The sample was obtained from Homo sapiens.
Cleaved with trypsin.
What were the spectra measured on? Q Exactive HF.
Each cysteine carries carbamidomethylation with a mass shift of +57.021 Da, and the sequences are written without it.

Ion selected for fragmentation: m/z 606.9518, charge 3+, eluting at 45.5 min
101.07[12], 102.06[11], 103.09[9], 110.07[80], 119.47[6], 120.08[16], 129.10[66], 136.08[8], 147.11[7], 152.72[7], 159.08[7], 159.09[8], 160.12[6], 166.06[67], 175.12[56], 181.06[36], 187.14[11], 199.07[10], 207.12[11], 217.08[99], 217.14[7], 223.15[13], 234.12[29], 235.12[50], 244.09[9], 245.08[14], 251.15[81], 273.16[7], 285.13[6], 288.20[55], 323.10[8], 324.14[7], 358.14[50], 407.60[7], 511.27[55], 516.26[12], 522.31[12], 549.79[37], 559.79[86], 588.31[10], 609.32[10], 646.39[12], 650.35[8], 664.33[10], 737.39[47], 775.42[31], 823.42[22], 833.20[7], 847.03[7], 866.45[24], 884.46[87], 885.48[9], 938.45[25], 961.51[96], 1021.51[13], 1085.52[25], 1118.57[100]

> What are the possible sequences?
DENDQVPHFSQAIYR
Reliability: 99%

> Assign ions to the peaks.
* 101.07 = imm Q
* 102.06 = imm E
* 110.07 = imm H
* 120.08 = imm F
* 136.08 = imm Y
* 175.12 = y1
* 207.12 = int. PH-28
* 217.08 = a2
* 235.12 = int. PH
* 244.09 = int. EN
* 245.08 = b2
* 285.13 = int. HF
* 358.14 = int. NDQ
* 511.27 = y8^2
* 522.31 = y4
* 559.79 = y9^2
* 609.32 = y10^2
* 650.35 = y5
* 737.39 = y6
* 866.45 = y7-18
* 884.46 = y7
* 1021.51 = y8
* 1118.57 = y9

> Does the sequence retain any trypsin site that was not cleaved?
The peptide contains none.

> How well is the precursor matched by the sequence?
m/z calculated: 606.9517. Resulting error: +0.2 ppm.

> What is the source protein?
Cadherin-16 (CDH16, O75309), residues 118 to 132.